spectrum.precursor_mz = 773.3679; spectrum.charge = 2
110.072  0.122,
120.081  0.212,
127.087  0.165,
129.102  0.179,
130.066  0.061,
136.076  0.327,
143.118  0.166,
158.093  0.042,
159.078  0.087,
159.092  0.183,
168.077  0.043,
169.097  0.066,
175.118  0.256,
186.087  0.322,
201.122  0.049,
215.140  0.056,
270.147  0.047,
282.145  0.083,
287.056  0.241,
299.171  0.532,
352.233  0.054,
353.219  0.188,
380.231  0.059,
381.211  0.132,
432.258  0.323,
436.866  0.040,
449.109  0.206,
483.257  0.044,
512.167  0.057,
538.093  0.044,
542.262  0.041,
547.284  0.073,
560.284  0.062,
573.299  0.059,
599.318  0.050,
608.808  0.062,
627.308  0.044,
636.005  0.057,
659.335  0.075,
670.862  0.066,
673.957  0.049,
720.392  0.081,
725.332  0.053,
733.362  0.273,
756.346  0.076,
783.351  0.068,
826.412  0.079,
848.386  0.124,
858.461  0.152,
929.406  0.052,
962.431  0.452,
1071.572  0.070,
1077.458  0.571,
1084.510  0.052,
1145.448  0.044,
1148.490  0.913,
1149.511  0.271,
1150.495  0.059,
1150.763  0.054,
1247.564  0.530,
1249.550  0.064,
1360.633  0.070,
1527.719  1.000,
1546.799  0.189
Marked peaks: 175.118 = y1 +R | 432.258 = y4 +SAV | 547.284 = y5 +D | 733.362 = y6 +W | 848.386 = y7 +D | 962.431 = y8 +N | 1077.458 = y9 +D | 1148.490 = y10 +A | 1247.564 = y11 +V | 1360.633 = y12 +L | 186.087 = b2 +QG | 299.171 = b3 +L | 168.077 = b2-H2O | 282.145 = b3-NH3 | 380.231 = b4-H2O | 381.211 = b4-NH3 | 158.093 = a2 | 159.092 = imm. W
Likeliest peptide: QGLVADNDWDSAVR
Posterior probability: 0.99
Not ruled out: none in contention
Modifications: none
Chemical formula: C65H100N20O24
Theoretical neutral mass: 1544.7219 Da
Bonds covered: 10 of 13
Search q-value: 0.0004
Measured neutral mass: 1544.721 Da
Stretches of unproven order: Q1-G2, S11-V13

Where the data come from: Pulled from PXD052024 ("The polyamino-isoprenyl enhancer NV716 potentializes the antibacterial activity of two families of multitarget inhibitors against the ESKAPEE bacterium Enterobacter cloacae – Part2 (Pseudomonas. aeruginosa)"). Species sampled: Pseudomonas aeruginosa BWHPSA046. Sample details: strain: PAO1; material: total cell lysate; extract: streptavidin enrichment of desthiobiotin-clicked proteins. The peptides come from proteins digested with trypsin. Recorded on Q Exactive Plus. Fragments with a clear isotope pattern were recalculated as singly charged ions.